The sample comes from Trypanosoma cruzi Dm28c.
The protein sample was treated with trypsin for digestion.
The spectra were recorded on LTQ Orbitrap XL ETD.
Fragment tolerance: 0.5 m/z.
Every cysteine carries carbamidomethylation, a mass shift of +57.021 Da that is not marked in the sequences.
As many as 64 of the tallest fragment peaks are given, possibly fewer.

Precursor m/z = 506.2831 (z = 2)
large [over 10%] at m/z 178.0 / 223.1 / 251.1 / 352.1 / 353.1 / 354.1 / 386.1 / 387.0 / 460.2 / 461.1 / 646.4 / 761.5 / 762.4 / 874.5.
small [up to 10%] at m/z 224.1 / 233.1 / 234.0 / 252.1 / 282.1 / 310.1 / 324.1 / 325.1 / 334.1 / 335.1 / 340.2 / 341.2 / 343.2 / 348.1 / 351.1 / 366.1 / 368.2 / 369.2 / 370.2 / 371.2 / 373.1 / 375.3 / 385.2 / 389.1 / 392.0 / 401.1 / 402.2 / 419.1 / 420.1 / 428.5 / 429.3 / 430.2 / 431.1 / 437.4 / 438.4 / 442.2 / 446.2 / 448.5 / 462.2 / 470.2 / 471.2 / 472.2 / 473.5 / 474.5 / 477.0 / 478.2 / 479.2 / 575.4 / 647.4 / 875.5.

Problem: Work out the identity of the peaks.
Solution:
375.3	y3 +LSR
575.4	y5 +SL
646.4	y6 +A
761.5	y7 +D
874.5	y8 +I
251.1	b2 +HI
366.1	b3 +D
470.2	y4-18
233.1	b2-18
348.1	b3-18
223.1	a2
419.1	b4-18 or b8(2+)
647.4	y6 isotope
762.4	y7 isotope
875.5	y8 isotope

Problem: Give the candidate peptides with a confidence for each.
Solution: HIDASLLSR
How sure: 99%
Other contenders: n/a

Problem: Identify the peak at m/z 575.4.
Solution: The signal at m/z 575.4 corresponds to y5, namely the last 5 residues (SLLSR), charge 1+.